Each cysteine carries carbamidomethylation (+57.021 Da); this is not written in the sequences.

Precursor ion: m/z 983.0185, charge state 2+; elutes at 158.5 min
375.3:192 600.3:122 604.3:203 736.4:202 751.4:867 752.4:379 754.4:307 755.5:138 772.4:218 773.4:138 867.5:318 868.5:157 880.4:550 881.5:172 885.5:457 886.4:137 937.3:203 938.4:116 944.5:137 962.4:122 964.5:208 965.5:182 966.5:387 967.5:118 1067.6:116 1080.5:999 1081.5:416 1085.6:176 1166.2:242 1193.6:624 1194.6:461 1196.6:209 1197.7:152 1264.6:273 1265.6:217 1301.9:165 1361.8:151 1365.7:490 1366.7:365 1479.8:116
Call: SALSQITALVTEFNDSIR [fairly high]
Modified residues: none; Calculated monoisotopic mass: 1964.0215 Da; Share of listed intensity explained: 86%; Backbone bonds with an ion: 8 of 17; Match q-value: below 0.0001; Observed mass: 1964.022 Da
Peak identities: 375.3 (y3) | 604.3 (y5) | 751.4 (y6) | 880.4 (y7) | 1080.5 (y9) | 1193.6 (y10) | 1264.6 (y11) | 1365.7 (y12) | 600.3 (b6) | 772.4 (b8) | 885.5 (b9) | 1085.6 (b11) | 1361.8 (b13) | 964.5 (y8-NH3) | 754.4 (b8-H2O) | 867.5 (b9-H2O) | 966.5 (b10-H2O) | 1067.6 (b11-H2O) | 1196.6 (b12-H2O) | 752.4 (y6 iso1) | 755.5 (b8-H2O iso1) | 773.4 (b8 iso1) | 868.5 (b9-H2O iso1) | 881.5 (y7 iso1) | 886.4 (b9 iso1) | 1081.5 (y9 iso1) | 1194.6 (y10 iso1) | 1197.7 (b12-H2O iso1) | 1265.6 (y11 iso1) | 1366.7 (y12 iso1)

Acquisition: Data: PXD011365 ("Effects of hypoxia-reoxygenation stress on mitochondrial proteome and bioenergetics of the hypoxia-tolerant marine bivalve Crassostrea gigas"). Sample: Magallana gigas. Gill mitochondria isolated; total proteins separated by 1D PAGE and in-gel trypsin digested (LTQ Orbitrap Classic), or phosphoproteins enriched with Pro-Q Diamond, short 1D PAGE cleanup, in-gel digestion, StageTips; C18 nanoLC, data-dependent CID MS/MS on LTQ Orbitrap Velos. Experimental condition: material: gill mitochondria; extract: phosphoprotein-enriched mitochondrial proteins. Protease used: trypsin. Fragmentation type: CID. Fragments were measured at unit resolution, so match them within 0.5 m/z.